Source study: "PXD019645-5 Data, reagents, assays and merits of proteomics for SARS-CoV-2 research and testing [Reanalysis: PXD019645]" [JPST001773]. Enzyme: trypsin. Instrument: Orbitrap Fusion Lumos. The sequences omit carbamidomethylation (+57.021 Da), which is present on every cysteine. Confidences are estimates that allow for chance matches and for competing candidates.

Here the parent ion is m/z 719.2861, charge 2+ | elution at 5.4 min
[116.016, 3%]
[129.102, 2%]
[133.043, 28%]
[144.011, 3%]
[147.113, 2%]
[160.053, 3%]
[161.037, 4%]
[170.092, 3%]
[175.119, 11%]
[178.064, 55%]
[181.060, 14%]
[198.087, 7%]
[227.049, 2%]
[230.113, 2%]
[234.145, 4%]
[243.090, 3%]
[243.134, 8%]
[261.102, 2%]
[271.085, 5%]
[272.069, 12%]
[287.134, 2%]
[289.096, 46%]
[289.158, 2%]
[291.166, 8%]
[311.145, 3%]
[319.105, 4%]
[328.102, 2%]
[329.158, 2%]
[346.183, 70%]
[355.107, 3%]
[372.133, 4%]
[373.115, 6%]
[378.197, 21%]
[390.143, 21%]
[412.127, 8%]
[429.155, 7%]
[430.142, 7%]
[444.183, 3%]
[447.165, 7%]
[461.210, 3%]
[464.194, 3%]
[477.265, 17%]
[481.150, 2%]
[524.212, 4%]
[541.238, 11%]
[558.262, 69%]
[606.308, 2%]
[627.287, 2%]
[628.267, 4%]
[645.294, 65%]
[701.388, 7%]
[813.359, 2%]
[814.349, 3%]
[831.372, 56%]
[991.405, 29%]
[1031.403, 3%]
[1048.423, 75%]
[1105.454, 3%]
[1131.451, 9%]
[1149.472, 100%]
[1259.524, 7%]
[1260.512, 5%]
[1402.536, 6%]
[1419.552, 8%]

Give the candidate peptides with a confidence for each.
CQTGCWSPDGNR, high, 99%

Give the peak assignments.
175.119 -> y1, 289.158 -> y2, 346.183 -> y3, 461.210 -> y4, 558.262 -> y5, 645.294 -> y6, 831.372 -> y7, 991.405 -> y8, 1048.423 -> y9, 1149.472 -> y10, 289.096 -> b2, 390.143 -> b3, 447.165 -> b4, 329.158 -> y3-NH3, 444.183 -> y4-NH3, 541.238 -> y5-NH3, 627.287 -> y6-H2O, 628.267 -> y6-NH3, 813.359 -> y7-H2O, 814.349 -> y7-NH3, 1031.403 -> y9-NH3, 1131.451 -> y10-H2O, 1259.524 -> y11-H2O, 1260.512 -> y11-NH3, 271.085 -> b2-H2O, 272.069 -> b2-NH3, 372.133 -> b3-H2O, 373.115 -> b3-NH3, 429.155 -> b4-H2O, 430.142 -> b4-NH3, 133.043 -> a1, 261.102 -> a2, 230.113 -> internal QT, 287.134 -> internal QTG, 319.105 -> internal TGC